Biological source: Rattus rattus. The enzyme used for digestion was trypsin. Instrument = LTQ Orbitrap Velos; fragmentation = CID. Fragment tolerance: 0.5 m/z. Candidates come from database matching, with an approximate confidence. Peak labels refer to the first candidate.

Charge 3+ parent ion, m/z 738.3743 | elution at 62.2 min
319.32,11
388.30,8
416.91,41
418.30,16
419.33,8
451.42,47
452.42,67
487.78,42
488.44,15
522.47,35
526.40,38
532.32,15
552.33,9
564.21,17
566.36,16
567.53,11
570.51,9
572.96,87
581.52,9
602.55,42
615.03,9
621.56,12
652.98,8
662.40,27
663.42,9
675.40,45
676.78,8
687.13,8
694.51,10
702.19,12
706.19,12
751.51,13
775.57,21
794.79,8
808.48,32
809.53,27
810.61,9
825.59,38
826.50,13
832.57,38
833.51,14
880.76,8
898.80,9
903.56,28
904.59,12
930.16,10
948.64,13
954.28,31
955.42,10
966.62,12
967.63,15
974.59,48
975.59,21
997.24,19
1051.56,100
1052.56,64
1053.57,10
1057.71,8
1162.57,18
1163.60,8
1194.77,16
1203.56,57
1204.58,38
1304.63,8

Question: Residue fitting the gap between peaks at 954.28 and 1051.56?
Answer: Difference 97.28, in line with proline (P) (residue mass 97.05).

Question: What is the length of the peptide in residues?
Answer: 19 residues in total.

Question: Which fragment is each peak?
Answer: [(319.32, "y3"), (418.30, "y4"), (581.52, "y5"), (825.59, "y7"), (954.28, "y8"), (1051.56, "y9"), (526.40, "y9^2"), (662.40, "b4"), (775.57, "b5"), (832.57, "b6"), (903.56, "b7"), (974.59, "b8"), (1162.57, "b10"), (898.80, "b15^2"), (522.47, "b9-H2O^2"), (572.96, "b10-H2O^2"), (621.56, "b11-H2O^2"), (967.63, "b17-H2O^2"), (663.42, "b4 isotope"), (826.50, "y7 isotope"), (833.51, "b6 isotope"), (904.59, "b7 isotope"), (955.42, "y8 isotope"), (975.59, "b8 isotope"), (1052.56, "y9 isotope"), (1163.60, "b10 isotope")]

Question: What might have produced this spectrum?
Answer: {"[+304.2054]-GDNALGAASTPEPFYVGSR": 0.99}

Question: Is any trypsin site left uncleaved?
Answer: No site was missed.

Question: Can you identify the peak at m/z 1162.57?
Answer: m/z 1162.57 is labelled b10, which refers to the first 10 residues (GDNALGAAST), charge 1+.